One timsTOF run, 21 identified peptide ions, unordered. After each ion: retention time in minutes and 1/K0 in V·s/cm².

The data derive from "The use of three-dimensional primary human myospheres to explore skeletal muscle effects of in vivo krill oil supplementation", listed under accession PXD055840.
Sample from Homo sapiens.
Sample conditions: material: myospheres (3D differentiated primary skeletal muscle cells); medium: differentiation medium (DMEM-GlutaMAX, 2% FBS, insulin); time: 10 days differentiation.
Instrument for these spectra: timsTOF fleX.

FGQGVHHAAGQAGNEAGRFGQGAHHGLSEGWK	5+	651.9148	35.1	0.961
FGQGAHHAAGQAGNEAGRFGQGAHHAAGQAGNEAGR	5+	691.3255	21.8	0.898
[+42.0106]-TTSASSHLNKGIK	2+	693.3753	19.2	1.005
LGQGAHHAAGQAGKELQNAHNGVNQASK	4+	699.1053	19.4	0.917
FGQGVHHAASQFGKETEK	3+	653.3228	19.1	0.902
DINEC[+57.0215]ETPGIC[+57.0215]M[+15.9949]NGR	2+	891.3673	36.7	1.034
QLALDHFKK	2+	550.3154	28.8	0.868
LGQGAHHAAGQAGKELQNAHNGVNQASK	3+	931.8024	19.5	1.129
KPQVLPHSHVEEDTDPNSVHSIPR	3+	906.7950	33.9	0.985
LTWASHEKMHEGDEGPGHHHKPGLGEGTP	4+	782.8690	27.3	0.928
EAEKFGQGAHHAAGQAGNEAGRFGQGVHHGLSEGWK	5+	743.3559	37.3	0.989
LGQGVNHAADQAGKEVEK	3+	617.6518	21.3	0.895
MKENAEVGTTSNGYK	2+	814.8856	15.7	1.009
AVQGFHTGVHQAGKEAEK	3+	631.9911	11.3	0.885
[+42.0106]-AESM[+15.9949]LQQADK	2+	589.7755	26.8	0.875
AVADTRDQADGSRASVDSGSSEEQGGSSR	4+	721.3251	14.0	0.922
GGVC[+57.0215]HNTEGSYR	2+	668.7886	7.5	0.899
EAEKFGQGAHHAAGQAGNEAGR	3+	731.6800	9.9	0.894
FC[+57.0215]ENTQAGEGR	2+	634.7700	13.3	0.858
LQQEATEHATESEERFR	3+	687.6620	26.0	0.919
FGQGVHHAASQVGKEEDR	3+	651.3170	12.5	0.883